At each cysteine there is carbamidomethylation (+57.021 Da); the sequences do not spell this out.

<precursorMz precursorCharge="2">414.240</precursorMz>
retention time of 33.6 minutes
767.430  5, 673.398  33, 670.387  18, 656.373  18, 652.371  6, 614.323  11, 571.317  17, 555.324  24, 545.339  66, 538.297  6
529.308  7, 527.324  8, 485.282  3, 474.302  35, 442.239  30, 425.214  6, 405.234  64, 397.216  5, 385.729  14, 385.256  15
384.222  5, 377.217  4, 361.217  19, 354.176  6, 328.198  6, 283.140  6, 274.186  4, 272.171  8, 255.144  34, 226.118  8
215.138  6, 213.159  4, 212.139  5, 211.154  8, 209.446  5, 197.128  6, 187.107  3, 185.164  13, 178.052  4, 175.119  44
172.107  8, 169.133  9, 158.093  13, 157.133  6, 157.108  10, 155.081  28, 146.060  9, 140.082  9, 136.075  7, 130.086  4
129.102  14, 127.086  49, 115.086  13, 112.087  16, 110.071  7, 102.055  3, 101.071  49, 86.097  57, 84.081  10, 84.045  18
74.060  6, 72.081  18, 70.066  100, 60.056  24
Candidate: GPQALSVR
Estimated confidence: 99%
Matched intensity: 68% | Bonds covered: 7 of 7 | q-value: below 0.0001 | Stretches of unproven order: none
Matched peaks:
767.430  5 (none), 673.398  33 (y6), 670.387  18 (none), 656.373  18 (y6-NH3), 652.371  6 (none), 614.323  11 (none), 571.317  17 (none), 555.324  24 (none), 545.339  66 (y5), 538.297  6 (none)
529.308  7 (none), 527.324  8 (y5-H2O), 485.282  3 (none), 474.302  35 (y4), 442.239  30 (none), 425.214  6 (none), 405.234  64 (prec-H2O++), 397.216  5 (none), 385.729  14 (y7++), 385.256  15 (none)
384.222  5 (none), 377.217  4 (y7-NH3++), 361.217  19 (y3), 354.176  6 (b4), 328.198  6 (y6-H2O++), 283.140  6 (b3), 274.186  4 (y2), 272.171  8 (none), 255.144  34 (a3), 226.118  8 (int(PQ))
215.138  6 (none), 213.159  4 (none), 212.139  5 (none), 211.154  8 (none), 209.446  5 (none), 197.128  6 (none), 187.107  3 (int(SV)), 185.164  13 (none), 178.052  4 (none), 175.119  44 (y1)
172.107  8 (none), 169.133  9 (none), 158.093  13 (y1-NH3), 157.133  6 (none), 157.108  10 (y1-H2O), 155.081  28 (b2), 146.060  9 (none), 140.082  9 (none), 136.075  7 (none), 130.086  4 (none)
129.102  14 (none), 127.086  49 (a2), 115.086  13 (none), 112.087  16 (imm. R-NH3), 110.071  7 (none), 102.055  3 (none), 101.071  49 (imm. Q), 86.097  57 (imm. L/I), 84.081  10 (none), 84.045  18 (imm. Q-NH3)
74.060  6 (none), 72.081  18 (imm. V), 70.066  100 (imm. P), 60.056  24 (none)
Likely also present: RVGELPR, charge 2, m/z 413.75; its peaks: y2 272.171, y3 385.256, b4 442.239, b5 555.324, y5 571.317, b6 652.371, y6 670.387

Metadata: Taxonomy: Amycolatopsis mediterranei S699. Sample conditions: material: cells. The protease here was trypsin. The experiment used Q Exactive as its mass spectrometer.